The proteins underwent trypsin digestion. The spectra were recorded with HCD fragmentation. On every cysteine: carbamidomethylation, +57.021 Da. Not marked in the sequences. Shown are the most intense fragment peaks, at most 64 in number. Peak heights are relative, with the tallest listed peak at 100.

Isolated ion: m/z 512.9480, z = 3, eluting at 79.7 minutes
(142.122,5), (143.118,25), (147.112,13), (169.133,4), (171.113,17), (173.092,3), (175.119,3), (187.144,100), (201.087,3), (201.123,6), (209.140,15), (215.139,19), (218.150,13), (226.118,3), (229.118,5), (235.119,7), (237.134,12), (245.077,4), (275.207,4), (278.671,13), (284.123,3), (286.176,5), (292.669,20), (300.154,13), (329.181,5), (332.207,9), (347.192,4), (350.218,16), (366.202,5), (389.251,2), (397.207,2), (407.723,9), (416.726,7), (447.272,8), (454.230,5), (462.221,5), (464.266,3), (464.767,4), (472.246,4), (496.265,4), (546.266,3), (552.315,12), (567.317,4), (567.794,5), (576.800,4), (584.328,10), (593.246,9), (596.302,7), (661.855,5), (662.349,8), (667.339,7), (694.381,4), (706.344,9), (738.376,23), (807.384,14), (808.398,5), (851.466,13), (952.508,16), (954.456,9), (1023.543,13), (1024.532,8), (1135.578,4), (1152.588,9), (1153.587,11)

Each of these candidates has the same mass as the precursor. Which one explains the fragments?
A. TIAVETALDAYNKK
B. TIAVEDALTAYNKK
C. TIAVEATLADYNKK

Chosen: C (TIAVEATLADYNKK). Ion types: b and y; matched: 12 for A, 10 for B and 14 for C.

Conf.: near certain
Explained peaks: 187.14 [a2+]; 143.12 [internal AV-CO]; 738.38 [y6+]; 215.14 [b2+]; 171.11 [internal AV]; 952.51 [y8+]; 300.15 [internal AVE]; 851.47 [y7+]; 1023.54 [y9+]; 147.11 [y1+]; 552.32 [y4+]; 1153.59 [y10+ iso1]; 1152.59 [y10+]; 667.34 [y5+]; 201.12 [internal VE-CO]; 286.18 [b3+]; 229.12 [internal VE]; 661.86 [y12++]; 567.79 [y10-H2O++]; 275.21 [y2+]; 576.80 [y10++]; 567.32 [b6-H2O+]; 201.09 [internal EA]; 173.09 [internal AT]; 389.25 [y3+]
Another precursor seems to contribute: HVIPHFTIMDEAK (3+, m/z 513.27): 218.15 [y2+]; 237.13 [b2+]; 347.19 [y3+]; 350.22 [b3+]; 447.27 [b4+]; 462.22 [y4+]; 584.33 [b5+]; 706.34 [y6+]; 954.46 [y8+]